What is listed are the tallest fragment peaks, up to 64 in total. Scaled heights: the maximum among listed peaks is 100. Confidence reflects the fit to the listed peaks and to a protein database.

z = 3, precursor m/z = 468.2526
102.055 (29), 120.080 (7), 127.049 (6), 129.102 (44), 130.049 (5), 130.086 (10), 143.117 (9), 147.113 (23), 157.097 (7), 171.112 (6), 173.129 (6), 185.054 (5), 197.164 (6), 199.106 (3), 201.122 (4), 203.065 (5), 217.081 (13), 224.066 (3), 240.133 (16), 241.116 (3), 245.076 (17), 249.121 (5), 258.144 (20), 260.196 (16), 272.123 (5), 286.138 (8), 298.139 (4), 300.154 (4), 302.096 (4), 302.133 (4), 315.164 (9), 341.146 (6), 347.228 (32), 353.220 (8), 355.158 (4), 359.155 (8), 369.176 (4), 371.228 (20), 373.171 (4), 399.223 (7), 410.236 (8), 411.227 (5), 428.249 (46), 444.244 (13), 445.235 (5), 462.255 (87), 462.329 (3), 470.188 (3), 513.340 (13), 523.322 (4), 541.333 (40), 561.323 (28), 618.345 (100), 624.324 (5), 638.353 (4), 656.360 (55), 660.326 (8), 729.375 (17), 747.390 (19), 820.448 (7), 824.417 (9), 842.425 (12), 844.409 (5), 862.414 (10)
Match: KELGLDEGVDSLK
Confidence: near certain, 99%
Modified residues: none | Theoretical neutral mass: 1401.7351 Da | Share of listed intensity explained: 89% | Backbone bonds with an ion: 11 of 12 | Measured neutral mass: 1401.736 Da
Ion assignments:
102.055 immonium E
129.102 y1-H2O+
130.086 y1-NH3+
143.117 int(LG-CO)
147.113 y1+
157.097 int(GV)
171.112 int(LG)
173.129 int(SL-CO)
185.054 int(DS-H2O)
201.122 int(SL)
203.065 int(DS)
217.081 int(DE-CO)
240.133 b2-H2O+
241.116 b2-NH3+
245.076 int(DE)
258.144 b2+
260.196 y2+
272.123 int(GVD)
286.138 int(GLD)
300.154 int(ELG)
302.096 int(DEG)
302.133 int(VDS)
347.228 y3+
353.220 b3-H2O+
359.155 int(GVDS)
371.228 b3+
399.223 int(LGLD)
410.236 b4-H2O+
411.227 b4-NH3+
428.249 b4+
444.244 y4-H2O+
462.255 y4+
513.340 a5+
523.322 b5-H2O+
541.333 b5+
561.323 y5+
618.345 y6+
638.353 b6-H2O+
656.360 b6+
729.375 y7-H2O+
747.390 y7+
824.417 b8-H2O+
842.425 b8+
844.409 y8-H2O+
862.414 y8+

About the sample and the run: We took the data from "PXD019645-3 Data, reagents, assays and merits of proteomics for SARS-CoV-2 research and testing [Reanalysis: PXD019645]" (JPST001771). Proteolysis: trypsin. Spectrometer: Orbitrap Fusion Lumos.